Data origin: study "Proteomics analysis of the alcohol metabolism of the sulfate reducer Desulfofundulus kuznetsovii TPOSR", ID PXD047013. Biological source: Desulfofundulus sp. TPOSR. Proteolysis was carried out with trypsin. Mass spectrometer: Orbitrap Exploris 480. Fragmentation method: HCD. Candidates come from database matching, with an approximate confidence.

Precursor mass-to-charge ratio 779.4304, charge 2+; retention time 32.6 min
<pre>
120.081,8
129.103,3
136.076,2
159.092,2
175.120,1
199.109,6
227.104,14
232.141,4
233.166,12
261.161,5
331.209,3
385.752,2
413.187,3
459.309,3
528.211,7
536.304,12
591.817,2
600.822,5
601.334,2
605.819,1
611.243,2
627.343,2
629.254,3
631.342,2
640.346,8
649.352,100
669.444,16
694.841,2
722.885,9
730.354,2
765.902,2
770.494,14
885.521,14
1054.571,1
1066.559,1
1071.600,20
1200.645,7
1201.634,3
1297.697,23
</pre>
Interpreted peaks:
175.12: y1 +R
232.14: y2 +G
331.21: y3 +V
459.31: y4 +K
669.44: y6 +PI
770.49: y7 +T
385.75: y7(2+)
885.52: y8 +D
1071.60: y9 +W
536.30: y9(2+)
1200.65: y10 +E
600.82: y10(2+)
1297.70: y11 +P
649.35: y11(2+)
722.89: y12(2+) +F
261.16: b2 +LF
1054.57: y9-NH3
591.82: y10-H2O(2+)
640.35: y11-H2O(2+)
605.82: b10-NH3(2+)
233.17: a2
199.11: int. TP
227.10: int. PE
413.19: int. PEW
528.21: int. PEWD
120.08: Imm-F
159.09: Imm-W
Match: LFPEWDTPIKVGR
Posterior probability: 99%
Chemical formula: C74H112N18O19 | Bonds covered: 11 of 12 | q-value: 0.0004 | From protein: Glutamate synthase (NADPH/NADH) small chain (SAMN02745219_02206, A0A1M6I5E3) | Residues: 273-285 | Measured neutral mass: 1556.846 Da | Order not fixed by the main ion series: P8-I9